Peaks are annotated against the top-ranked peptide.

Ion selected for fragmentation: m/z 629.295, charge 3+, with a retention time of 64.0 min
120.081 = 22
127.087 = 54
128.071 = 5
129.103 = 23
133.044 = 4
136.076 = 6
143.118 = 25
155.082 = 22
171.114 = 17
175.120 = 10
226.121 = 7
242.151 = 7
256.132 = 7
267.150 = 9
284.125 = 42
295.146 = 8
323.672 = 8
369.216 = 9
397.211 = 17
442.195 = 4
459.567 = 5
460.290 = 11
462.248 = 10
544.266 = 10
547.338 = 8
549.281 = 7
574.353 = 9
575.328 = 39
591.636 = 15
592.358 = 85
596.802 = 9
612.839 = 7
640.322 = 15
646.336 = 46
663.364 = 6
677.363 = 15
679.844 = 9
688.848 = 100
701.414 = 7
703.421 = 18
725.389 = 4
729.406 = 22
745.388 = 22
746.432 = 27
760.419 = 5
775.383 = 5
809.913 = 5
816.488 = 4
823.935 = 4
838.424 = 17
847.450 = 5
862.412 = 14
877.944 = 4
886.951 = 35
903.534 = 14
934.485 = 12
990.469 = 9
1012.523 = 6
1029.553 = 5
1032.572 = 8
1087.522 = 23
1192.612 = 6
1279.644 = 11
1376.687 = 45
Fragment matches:
175.120 y_1
549.281 y_4
646.336 y_5
323.672 y_5^2+
775.383 y_6
862.412 y_7
990.469 y_9
1087.522 y_10
544.266 y_10^2+
295.146 b_2
267.150 a_2
120.081 F immonium
133.044 C(cam) immonium
Assignment: FFSASC(cam)VPGASEPTLC(cam)R
P(correct): 0.99
Modifications: carbamidomethylation on C6 and carbamidomethylation on C16
Cleavages seen: 8 of 16
Neutral mass: 1884.863 Da
Order taken from the database: S3-V7, G9-A10, T14-C16

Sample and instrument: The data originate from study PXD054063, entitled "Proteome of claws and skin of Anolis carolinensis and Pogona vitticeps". Organisms in this study: Anolis carolinensis and Pogona vitticeps. Sample conditions: material: back skin. Digested with trypsin. Acquisition: HCD on Orbitrap Exploris 480.